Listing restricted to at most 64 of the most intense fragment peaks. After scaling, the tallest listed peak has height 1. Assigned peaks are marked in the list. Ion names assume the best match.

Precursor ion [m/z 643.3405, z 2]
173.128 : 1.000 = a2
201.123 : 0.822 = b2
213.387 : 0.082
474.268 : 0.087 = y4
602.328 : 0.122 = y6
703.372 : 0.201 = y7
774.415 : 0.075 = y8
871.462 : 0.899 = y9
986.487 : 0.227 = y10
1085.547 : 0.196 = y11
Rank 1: TVVDPATGAPTTR
Reliability: 99%
Other candidates: none close
Modified residues: none | Molecular formula: C54H92N16O20 | Error: -0.7 ppm | Cleavages seen: 7 of 12 | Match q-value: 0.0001 | Measured neutral mass: 1284.666 Da | Order not shown by the fragments: T1-V2, G8-A9, P10-R13

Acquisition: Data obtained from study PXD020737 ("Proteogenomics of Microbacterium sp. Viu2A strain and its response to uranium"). organism=Microbacterium sp. Sample details: strain: Viu2A. Digestion protease: trypsin. Data were collected on Q Exactive HF.